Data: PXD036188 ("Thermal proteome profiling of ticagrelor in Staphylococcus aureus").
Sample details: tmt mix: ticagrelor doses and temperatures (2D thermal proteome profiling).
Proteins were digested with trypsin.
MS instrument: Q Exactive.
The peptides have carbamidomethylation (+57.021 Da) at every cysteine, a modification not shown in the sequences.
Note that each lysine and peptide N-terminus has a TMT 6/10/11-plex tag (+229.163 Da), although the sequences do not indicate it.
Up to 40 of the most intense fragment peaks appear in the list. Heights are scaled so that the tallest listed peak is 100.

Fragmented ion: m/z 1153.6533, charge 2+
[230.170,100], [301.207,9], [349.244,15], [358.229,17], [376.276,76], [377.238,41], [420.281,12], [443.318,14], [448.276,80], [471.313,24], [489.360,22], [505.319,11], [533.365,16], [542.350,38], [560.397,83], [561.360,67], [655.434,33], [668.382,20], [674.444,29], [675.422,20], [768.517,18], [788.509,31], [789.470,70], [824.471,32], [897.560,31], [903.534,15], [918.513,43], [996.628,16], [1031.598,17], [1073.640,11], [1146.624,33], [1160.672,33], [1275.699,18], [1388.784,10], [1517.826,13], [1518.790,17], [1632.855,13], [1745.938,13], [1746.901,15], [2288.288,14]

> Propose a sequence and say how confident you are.
FAILDEIDSGLDIDALK, probability 99%

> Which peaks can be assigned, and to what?
230.170  intact tag
349.244  a1
376.276  y1
377.238  b1
420.281  a2
448.276  b2
489.360  y2
533.365  a3
560.397  y3
561.360  b3
674.444  b4
675.422  y4
788.509  y5
789.470  b5
903.534  y6
918.513  b6
1031.598  b7
1073.640  y8
1146.624  b8
1160.672  y9
1275.699  y10
1388.784  y11
1517.826  y12
1518.790  b12
1632.855  y13
1745.938  y14
1746.901  b14

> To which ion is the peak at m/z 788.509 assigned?
The signal at m/z 788.509 corresponds to y5, namely the last 5 residues (IDALK), charge 1+.